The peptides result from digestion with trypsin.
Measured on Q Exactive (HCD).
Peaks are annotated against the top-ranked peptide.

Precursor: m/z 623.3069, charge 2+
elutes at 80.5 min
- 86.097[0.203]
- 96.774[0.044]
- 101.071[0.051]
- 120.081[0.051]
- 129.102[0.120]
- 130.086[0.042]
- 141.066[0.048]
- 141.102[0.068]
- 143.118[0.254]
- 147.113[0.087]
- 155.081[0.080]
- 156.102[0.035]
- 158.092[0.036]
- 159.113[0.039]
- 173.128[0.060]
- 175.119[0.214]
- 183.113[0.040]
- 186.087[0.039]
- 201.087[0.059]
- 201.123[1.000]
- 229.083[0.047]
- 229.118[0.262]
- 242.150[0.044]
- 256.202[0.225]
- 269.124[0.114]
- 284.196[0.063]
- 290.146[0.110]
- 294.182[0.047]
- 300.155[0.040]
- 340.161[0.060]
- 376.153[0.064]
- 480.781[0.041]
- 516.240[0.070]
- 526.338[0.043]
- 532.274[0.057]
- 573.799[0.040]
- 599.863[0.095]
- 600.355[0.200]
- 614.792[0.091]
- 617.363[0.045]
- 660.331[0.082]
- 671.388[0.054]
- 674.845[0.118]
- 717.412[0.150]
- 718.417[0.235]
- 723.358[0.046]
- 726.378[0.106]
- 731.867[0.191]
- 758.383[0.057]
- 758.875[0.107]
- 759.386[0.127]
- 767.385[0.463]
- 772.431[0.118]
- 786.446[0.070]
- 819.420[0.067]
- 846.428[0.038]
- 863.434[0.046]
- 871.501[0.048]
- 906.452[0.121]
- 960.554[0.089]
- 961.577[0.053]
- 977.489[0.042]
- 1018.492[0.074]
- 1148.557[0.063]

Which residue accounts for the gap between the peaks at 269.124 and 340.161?
The match is alanine (A): gap 71.037, residue mass 71.037.

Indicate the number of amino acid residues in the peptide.
12 residues in total.

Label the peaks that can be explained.
86.097 imm. L/I; 155.081 b2; 158.092 y1-NH3; 175.119 y1; 269.124 b3; 340.161 b4; 614.792 prec-NH3++; 617.363 y5; 819.420 y7; 906.452 y8; 977.489 y9; 1148.557 y11

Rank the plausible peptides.
PGNASSDTIVER
Posterior probability: 99%

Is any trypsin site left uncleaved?
No missed sites.

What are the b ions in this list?
b2, b3 and b4.

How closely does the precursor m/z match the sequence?
Theoretical m/z 623.3071; mass error -0.4 ppm.